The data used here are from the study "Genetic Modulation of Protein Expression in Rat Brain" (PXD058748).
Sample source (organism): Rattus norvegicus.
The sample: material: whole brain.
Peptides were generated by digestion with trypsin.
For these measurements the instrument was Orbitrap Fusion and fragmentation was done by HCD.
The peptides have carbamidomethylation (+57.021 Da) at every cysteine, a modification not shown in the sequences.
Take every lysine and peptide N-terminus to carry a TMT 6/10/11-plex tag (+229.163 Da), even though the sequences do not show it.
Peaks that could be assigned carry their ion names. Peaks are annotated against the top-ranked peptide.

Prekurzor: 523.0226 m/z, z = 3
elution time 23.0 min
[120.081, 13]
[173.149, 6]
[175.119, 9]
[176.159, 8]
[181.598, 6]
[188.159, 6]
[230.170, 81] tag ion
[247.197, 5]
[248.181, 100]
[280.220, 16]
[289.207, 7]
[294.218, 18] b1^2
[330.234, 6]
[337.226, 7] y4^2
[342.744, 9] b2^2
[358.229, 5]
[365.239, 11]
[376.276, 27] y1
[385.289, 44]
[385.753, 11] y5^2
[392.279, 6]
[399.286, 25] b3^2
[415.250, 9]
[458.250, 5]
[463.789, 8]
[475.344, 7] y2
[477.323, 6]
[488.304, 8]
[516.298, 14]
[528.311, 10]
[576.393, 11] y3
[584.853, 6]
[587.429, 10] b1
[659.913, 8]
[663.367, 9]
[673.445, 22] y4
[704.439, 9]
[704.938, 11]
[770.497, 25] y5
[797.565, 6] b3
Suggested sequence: KPLPPTVK, probability 0.99
PTMs: only the fixed ones; Elemental formula: C66[13C]12H134N13[15N]3O16; Share of listed intensity explained: 42%; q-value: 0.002; Neutral mass: 1566.046 Da; Order not fixed by the main ion series: none